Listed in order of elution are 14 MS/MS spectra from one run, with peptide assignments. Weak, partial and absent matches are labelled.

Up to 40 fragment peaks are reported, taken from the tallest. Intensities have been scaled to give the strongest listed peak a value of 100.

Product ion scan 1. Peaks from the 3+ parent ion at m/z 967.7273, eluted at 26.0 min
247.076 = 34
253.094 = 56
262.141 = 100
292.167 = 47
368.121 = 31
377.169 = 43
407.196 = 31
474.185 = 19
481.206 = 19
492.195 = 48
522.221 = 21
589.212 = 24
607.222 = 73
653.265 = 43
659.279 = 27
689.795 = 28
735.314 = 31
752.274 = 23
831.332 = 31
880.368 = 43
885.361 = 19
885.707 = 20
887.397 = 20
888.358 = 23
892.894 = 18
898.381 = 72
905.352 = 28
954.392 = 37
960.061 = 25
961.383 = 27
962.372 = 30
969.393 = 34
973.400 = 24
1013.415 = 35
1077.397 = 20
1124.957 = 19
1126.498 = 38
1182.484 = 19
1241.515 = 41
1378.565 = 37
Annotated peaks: 1124.957 is y18^2+ | 1378.565 is y22^2+ | 961.383 is precursor-H2O^3+
Leading candidate: SGC[Carbamidomethyl]EAFHTDELC[Carbamidomethyl]C[Carbamidomethyl]RGHYNSPNTC[Carbamidomethyl]K at M+1
Conf.: possible, 50%

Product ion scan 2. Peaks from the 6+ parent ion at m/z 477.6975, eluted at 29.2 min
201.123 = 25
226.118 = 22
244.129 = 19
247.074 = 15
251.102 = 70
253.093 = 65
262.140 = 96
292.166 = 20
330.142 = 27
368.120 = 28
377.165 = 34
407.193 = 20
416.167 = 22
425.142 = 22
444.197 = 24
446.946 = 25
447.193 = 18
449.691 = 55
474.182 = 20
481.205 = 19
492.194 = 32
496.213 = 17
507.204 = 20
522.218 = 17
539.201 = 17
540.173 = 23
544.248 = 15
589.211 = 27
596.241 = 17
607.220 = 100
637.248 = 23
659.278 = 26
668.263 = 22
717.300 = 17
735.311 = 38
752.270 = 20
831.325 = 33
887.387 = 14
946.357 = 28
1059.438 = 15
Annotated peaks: no assignments
Leading candidate: no peptide assigned

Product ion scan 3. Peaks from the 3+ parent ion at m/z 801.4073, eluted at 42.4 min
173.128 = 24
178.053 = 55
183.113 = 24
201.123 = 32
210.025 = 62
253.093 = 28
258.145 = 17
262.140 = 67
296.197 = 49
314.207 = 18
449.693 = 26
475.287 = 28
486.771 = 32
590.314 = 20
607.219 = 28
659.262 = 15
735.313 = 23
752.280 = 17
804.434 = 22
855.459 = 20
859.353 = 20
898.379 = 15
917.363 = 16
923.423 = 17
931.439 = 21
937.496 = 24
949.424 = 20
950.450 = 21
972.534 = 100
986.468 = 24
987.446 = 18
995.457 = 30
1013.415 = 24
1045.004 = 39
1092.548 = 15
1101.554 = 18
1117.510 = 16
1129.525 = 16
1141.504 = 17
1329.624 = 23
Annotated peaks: 475.287 is y4 | 590.314 is y5 +D | 972.534 is y9 | 486.771 is y9^2+ | 931.439 is y17^2+ | 1045.004 is y19^2+ +VQ | 1101.554 is y20^2+ +I | 201.123 is b2 +VT | 314.207 is b3 +I | 1329.624 is b12 | 258.145 is y2-H2O | 986.468 is y18-H2O^2+ | 1092.548 is y20-H2O^2+ | 183.113 is b2-H2O | 296.197 is b3-H2O | 173.128 is a2
Leading candidate: VTIVQSSTVYNDTPATIDKAEK + a sodium ion in place of a proton (+21.982 Da) (site open)
Conf.: unlikely, 20%
Competing matches: VTIVQSSTVYNDTPATLDKAEK and a sodium ion in place of a proton (+21.982 Da), position not fixed by the fragments, unlikely, 20%
Leucine and isoleucine cannot be told apart here.

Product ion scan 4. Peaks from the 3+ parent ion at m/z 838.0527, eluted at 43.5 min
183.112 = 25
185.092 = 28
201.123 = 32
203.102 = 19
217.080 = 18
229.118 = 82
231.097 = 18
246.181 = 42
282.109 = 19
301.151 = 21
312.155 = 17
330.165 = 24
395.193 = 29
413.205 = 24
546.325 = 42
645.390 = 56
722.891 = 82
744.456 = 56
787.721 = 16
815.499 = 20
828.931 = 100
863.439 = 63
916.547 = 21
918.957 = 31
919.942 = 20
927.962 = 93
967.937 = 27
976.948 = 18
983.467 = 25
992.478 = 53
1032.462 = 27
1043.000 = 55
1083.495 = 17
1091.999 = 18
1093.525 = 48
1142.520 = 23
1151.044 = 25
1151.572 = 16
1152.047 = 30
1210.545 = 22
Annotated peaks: 246.181 is y2 +VK | 546.325 is y5 +SNV | 645.390 is y6 +V | 744.456 is y7 +V | 815.499 is y8 +A | 916.547 is y9 +T | 722.891 is y13^2+ | 828.931 is y15^2+ +PD | 976.948 is y17^2+ +ES[Phospho] | 1091.999 is y19^2+ +TE | 1142.520 is y20^2+ +T | 229.118 is b2 +LD | 330.165 is b3 +T | 863.439 is y16-H3PO4^2+ | 927.962 is y17-H3PO4^2+ | 967.937 is y17-H2O^2+ | 992.478 is y18-H3PO4^2+ | 1032.462 is y18-H2O^2+ | 1043.000 is y19-H3PO4^2+ | 1093.525 is y20-H3PO4^2+ | 1151.044 is y21-H3PO4^2+ | 312.155 is b3-H2O | 413.205 is b4-H2O | 201.123 is a2 | 185.092 is int TT-H2O | 203.102 is int TT | 217.080 is int DT | 231.097 is int TE | 301.151 is int VSN
Leading candidate: LDTTEES[Phospho]PDERENTAVVSNVVK
Conf.: confident, 99%

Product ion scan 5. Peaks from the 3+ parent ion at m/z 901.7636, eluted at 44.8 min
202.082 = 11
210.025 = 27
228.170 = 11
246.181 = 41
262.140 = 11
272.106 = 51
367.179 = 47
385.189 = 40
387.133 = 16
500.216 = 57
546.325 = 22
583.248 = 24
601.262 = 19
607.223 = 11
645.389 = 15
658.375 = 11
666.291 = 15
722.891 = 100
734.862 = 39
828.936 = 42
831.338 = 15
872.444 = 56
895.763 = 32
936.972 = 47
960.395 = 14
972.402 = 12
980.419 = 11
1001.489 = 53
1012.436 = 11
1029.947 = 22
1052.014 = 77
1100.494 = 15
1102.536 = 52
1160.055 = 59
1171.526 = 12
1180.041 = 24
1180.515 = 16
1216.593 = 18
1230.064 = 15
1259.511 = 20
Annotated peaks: 246.181 is y2 +VK | 546.325 is y5 +SNV | 645.389 is y6 +V | 658.375 is y12^2+ | 722.891 is y13^2+ +E | 828.936 is y15^2+ +PD | 872.444 is y16^2+ +S | 936.972 is y17^2+ +E | 1001.489 is y18^2+ +E | 1052.014 is y19^2+ +T | 1102.536 is y20^2+ +T | 1160.055 is y21^2+ +D | 1216.593 is y22^2+ +L | 272.106 is b2 +C[Pyro-carbamidomethyl]K | 385.189 is b3 +L | 500.216 is b4 +D | 601.262 is b5 +T | 960.395 is b8 +TEE | 1259.511 is b11 +SPD | 980.419 is b17^2+ | 1029.947 is b18^2+ +V | 228.170 is y2-H2O | 367.179 is b3-H2O | 583.248 is b5-H2O | 895.763 is precursor-H2O^3+ | 202.082 is int SN
Leading candidate: C[Pyro-carbamidomethyl]KLDTTEESPDERENTAVVSNVVK
Conf.: likely, 75%

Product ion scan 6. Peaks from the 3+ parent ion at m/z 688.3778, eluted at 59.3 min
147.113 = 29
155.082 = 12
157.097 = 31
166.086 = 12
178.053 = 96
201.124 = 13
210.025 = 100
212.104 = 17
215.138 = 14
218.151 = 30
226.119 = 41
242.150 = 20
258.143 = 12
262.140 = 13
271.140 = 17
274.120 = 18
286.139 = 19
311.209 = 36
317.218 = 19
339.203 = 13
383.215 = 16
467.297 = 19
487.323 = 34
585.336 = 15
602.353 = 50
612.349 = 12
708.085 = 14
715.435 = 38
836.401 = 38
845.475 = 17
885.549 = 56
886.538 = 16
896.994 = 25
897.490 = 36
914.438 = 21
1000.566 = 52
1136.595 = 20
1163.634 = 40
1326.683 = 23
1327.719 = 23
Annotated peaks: 147.113 is y1 +K | 218.151 is y2 +A | 317.218 is y3 +V | 487.323 is y5 +GL | 602.353 is y6 +D | 715.435 is y7 +I | 885.549 is y9 +GL | 1000.566 is y10 +N[Deamidated] | 1163.634 is y11 +Y | 1326.683 is y12 +Y | 896.994 is y17^2+ | 157.097 is b2 +GV | 271.140 is b3 +N | 201.124 is y2-NH3 | 155.082 is int PG | 212.104 is int NP | 226.119 is int PGA | 242.150 is int GAI | 286.139 is int N[Deamidated]GL | 339.203 is int PGAI | 467.297 is int PGAIK | 897.490 is y17^2+ isotope
Leading candidate: GVNPGAIKYYN[Deamidated]GLIDGLVAK
Conf.: confident, 98%

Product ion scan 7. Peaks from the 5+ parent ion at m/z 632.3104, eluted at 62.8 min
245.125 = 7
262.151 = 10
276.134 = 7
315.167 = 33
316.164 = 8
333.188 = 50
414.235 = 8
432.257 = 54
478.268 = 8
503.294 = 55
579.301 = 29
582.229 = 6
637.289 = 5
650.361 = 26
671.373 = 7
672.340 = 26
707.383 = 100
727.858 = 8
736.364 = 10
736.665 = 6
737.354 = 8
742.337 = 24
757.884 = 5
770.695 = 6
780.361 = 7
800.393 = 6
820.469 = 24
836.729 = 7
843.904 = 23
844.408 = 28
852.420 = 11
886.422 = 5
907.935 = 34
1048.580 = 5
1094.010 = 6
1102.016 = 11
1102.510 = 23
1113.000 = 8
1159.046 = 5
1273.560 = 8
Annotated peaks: 262.151 is y2 +SR | 333.188 is y3 +A | 432.257 is y4 +V | 503.294 is y5 +A | 650.361 is y6 +F | 707.383 is y7 +G | 820.469 is y8 +L | 579.301 is y11^2+ +SD[Cation:Na]L | 672.340 is y12^2+ +W | 736.364 is y13^2+ +Q | 315.167 is b3 +SQV | 414.235 is b4 +V | 671.373 is b6 +KE | 757.884 is b14^2+ | 843.904 is b16^2+ +GD | 907.935 is b17^2+ +Q | 1113.000 is b20^2+ +WSD[Cation:Na] | 742.337 is b20^3+ | 836.729 is b23^3+ +LLG | 245.125 is y2-NH3 | 316.164 is y3-NH3 | 727.858 is y13-NH3^2+ | 276.134 is int GFA | 844.408 is b16^2+ isotope
Leading candidate: SQVVKEGYTIHGNTGDQWSDLLGFAVASR and a sodium ion in place of a proton (+21.982 Da), position not fixed by the fragments
Conf.: probable, 90%

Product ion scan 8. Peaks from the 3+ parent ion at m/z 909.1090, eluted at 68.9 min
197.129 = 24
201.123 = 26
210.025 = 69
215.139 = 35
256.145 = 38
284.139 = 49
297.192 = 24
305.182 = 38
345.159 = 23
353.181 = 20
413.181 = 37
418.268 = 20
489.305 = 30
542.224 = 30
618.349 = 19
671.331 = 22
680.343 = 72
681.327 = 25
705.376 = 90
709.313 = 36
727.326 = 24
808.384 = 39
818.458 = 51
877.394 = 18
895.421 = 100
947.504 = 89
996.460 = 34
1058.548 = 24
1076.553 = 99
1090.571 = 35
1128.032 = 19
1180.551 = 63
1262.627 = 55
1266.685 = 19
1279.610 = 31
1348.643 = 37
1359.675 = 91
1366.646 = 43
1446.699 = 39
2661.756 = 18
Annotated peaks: 305.182 is y3 +SAK | 418.268 is y4 +L | 489.305 is y5 +A | 618.349 is y6 +E | 705.376 is y7 +S | 818.458 is y8 +L | 947.504 is y9 +E | 1076.553 is y10 +E | 1262.627 is y11 +W | 1359.675 is y12 +P | 680.343 is y12^2+ | 1446.699 is y13 +S | 1180.551 is b11 | 1279.610 is b12 +V | 1366.646 is b13 +S | 201.123 is y2-NH3 | 1058.548 is y10-H2O | 671.331 is y12-H2O^2+ | 353.181 is b3-H2O | 1348.643 is b13-H2O | 215.139 is a2 | 256.145 is int PW-CO | 284.139 is int PW | 297.192 is int PAK | 413.181 is int PWE | 542.224 is int PWEE
Leading candidate: ELQTPAKEN[Ammonia-loss]GEVSPWEELSEALSAK
Conf.: likely, 65%

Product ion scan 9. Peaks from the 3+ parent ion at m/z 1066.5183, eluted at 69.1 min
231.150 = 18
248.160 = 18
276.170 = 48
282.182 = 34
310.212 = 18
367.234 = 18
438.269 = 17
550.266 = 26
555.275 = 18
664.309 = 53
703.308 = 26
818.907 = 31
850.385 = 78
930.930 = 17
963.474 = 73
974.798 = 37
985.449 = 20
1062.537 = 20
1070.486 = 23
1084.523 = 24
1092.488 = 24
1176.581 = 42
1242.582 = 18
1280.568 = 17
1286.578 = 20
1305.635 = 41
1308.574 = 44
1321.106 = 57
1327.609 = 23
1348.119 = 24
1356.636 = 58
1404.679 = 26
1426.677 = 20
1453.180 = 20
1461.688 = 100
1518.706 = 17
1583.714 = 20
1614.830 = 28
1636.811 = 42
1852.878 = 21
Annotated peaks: 248.160 is y2 +TK | 550.266 is y5 +GNM | 664.309 is y6 +N | 850.385 is y7 +W | 963.474 is y8 +L | 1062.537 is y9 +V | 1176.581 is y10 +N | 1305.635 is y11 +E | 1404.679 is y12 +V | 1614.830 is y14 +PL | 1852.878 is y16 +SE[Cation:Na] | 1084.523 is y19^2+ +SLD | 1321.106 is y24^2+ | 1356.636 is y25^2+ +A | 1461.688 is y27^2+ +PL | 974.798 is y27^3+ | 276.170 is b2 +FK | 1583.714 is b15 | 1348.119 is y25-NH3^2+ | 1453.180 is y27-NH3^2+ | 282.182 is int PLA | 310.212 is int PLV | 555.275 is int PLAGTD
Leading candidate: FKPLAGTDEASLDSEPLVENVLWNGNMTK with a sodium ion in place of a proton (+21.982 Da) (unlocalised)
Conf.: probable, 90%

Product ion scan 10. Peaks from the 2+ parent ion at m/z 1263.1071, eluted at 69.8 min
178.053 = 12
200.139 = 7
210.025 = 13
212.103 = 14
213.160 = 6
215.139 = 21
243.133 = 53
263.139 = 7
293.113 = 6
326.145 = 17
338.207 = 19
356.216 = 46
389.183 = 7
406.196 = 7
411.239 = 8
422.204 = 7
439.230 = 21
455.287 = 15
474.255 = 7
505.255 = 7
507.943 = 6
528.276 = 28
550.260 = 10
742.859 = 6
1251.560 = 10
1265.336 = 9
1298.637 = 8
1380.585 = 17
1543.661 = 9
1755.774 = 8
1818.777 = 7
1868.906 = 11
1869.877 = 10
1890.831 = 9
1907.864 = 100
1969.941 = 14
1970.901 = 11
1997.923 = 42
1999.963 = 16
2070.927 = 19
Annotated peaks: 528.276 is y5 | 1907.864 is y16 | 2070.927 is y17 +Y | 243.133 is b2 +EL | 356.216 is b3 +I | 455.287 is b4 +V | 1868.906 is b15 | 1997.923 is b16 +E | 1890.831 is y16-NH3 | 338.207 is b3-H2O | 215.139 is a2 | 1969.941 is a16 | 212.103 is int PN | 213.160 is int IV | 263.139 is int VY | 293.113 is int EY | 326.145 is int PNN | 439.230 is int PNNL
Leading candidate: ELIVYPTGETMREYWEPNNLA
Conf.: probable, 90%

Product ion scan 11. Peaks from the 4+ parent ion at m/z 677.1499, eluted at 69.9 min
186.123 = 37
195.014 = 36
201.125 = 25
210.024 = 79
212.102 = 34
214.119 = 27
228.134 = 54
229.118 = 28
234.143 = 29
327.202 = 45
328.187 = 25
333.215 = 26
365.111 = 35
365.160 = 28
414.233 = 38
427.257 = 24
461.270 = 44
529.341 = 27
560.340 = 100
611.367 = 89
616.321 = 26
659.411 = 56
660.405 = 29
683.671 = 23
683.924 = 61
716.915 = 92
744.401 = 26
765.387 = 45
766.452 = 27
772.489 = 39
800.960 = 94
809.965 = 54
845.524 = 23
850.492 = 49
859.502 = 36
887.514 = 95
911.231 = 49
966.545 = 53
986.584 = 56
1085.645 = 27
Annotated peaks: 234.143 is y2 +SK | 333.215 is y3 +V | 461.270 is y4 +Q | 560.340 is y5 +V | 659.411 is y6 +V | 772.489 is y7 +L | 887.514 is y8 +D | 986.584 is y9 +V | 1085.645 is y10 +V | 186.123 is b2 +GK | 414.233 is b4 +LN[Deamidated] | 328.187 is b7^2+ +GIA | 611.367 is b12^2+ | 716.915 is b14^2+ +PN | 766.452 is b15^2+ +V | 809.965 is b16^2+ +S | 859.502 is b17^2+ +V | 966.545 is b19^2+ +VD | 800.960 is b16-H2O^2+ | 850.492 is b17-H2O^2+ | 201.125 is int LN[Deamidated]-CO | 212.102 is int PN | 214.119 is int NV | 228.134 is int VQ | 229.118 is int LN[Deamidated] | 327.202 is int VVQ | 427.257 is int VVDL
Leading candidate: GKLN[Deamidated]GIALRVPTPNVSVVDLVVQVSK at M+2
Conf.: probable, 90%

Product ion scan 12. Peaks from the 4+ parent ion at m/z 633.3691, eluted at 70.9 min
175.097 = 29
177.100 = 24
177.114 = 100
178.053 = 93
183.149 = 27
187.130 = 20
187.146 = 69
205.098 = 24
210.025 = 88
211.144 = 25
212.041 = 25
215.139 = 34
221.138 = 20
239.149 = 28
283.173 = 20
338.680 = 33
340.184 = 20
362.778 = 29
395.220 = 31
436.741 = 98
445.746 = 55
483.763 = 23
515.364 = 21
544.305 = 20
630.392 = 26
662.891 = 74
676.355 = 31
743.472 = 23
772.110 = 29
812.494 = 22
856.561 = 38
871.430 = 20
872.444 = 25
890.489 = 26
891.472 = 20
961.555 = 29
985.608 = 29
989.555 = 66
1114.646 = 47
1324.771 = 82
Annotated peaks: 515.364 is y4 | 630.392 is y5 +D | 743.472 is y6 +I | 856.561 is y7 +L | 985.608 is y8 +E | 1114.646 is y9 +E | 1324.771 is y11 +PL | 662.891 is y11^2+ | 215.139 is b2 +LT | 890.489 is b8 | 445.746 is b8^2+ | 436.741 is b8-H2O^2+ | 544.305 is b10-NH3^2+ | 187.146 is a2 | 183.149 is int PL-CO | 211.144 is int PL | 340.184 is int PLE | 676.355 is int PGRHVE
Leading candidate: LTPGRHVELTVPLEELIDRLVK at M+3
Conf.: probable, 90%

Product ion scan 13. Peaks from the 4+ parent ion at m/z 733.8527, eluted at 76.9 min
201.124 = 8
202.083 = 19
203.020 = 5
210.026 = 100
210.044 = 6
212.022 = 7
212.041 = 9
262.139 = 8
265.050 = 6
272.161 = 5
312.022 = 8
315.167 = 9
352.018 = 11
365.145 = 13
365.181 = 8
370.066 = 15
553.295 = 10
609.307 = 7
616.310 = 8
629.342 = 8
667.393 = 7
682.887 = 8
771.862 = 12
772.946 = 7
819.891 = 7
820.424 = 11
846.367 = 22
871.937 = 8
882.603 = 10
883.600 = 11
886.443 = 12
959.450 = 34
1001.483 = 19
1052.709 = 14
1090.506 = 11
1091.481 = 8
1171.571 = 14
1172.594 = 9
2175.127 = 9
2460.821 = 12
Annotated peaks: 553.295 is y4 | 886.443 is y6 +WF | 1001.483 is y7 +D | 1171.571 is y9 +GI | 771.862 is y13^2+ | 871.937 is y15^2+ +SL | 616.310 is b6 | 846.367 is b8 +DD | 959.450 is b9 +I | 1090.506 is b10 +M | 819.891 is y14-NH3^2+ | 272.161 is int SLA | 315.167 is int EKG
Leading candidate: GMEKGIDDIMVSLAANDGIDWFDYKK at M+1
Conf.: probable, 90%

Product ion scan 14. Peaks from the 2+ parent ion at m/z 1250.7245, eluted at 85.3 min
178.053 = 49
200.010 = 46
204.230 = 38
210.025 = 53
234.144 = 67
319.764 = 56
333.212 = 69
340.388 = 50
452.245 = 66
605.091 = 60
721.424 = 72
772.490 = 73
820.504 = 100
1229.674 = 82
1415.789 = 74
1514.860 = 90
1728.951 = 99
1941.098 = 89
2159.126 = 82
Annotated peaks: 234.144 is y2 +SK | 333.212 is y3 +V | 772.490 is y7 | 452.245 is b5 | 721.424 is b7 +LR | 820.504 is b8 +V | 1229.674 is b12 | 1415.789 is b14 +VS | 1514.860 is b15 +V | 1728.951 is b17 +VD | 1941.098 is b19 +LV
Leading candidate: LN[Ammonia-loss]GIALRVPTPNVSVVDLVVQVSK
Conf.: unlikely, 35%

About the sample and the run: Derived from Arabidopsis thaliana. Recorded for this sample: strain: Col-0; material: seedlings; time: 2 weeks old. Digestion of the proteins employed trypsin. Acquisition: HCD on Q Exactive.